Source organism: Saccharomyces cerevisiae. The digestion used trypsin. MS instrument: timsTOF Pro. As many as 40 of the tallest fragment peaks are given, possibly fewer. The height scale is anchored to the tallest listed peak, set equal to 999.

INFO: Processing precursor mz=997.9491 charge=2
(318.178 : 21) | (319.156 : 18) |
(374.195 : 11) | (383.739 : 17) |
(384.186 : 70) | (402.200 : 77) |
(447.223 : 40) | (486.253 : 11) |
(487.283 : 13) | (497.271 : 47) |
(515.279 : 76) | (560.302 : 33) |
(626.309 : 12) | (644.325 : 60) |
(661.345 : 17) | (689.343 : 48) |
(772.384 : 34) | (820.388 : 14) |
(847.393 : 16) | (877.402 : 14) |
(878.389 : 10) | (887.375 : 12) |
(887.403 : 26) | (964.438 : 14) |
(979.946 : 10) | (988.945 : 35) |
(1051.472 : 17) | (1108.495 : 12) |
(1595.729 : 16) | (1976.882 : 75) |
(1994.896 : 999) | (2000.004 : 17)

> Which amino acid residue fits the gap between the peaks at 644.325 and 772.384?
The gap is 128.059, which matches glutamine (Q), residue mass 128.059.

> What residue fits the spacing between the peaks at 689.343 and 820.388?
gap=131.045; residue=methionine (M); residue mass=131.040

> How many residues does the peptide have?
The peptide has 20 residues.

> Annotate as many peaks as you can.
y3 = 318.178, b5-18 = 384.186, b5 = 402.200, y4 = 447.223, b6-18 = 497.271, b6 = 515.279, y5 = 560.302, b7-18 = 626.309, b7 = 644.325, y6 = 689.343, b8 = 772.384, y7 = 820.388, y8 = 877.402, b9 = 887.403, y9 = 964.438, precursor-18^2 = 988.945, y10 = 1051.472, y11 = 1108.495, precursor = 1994.896

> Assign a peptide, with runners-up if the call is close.
SAGSVIEQDGSSGMEIENGK, secure, 99%

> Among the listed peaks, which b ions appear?
b5, b6, b7, b8 and b9.

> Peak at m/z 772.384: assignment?
The signal at m/z 772.384 is annotated b8: the first 8 residues (SAGSVIEQ), charge 1+.

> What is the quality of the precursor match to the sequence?
The theoretical value, m/z 997.9522, yields a relative error of -3.1 ppm.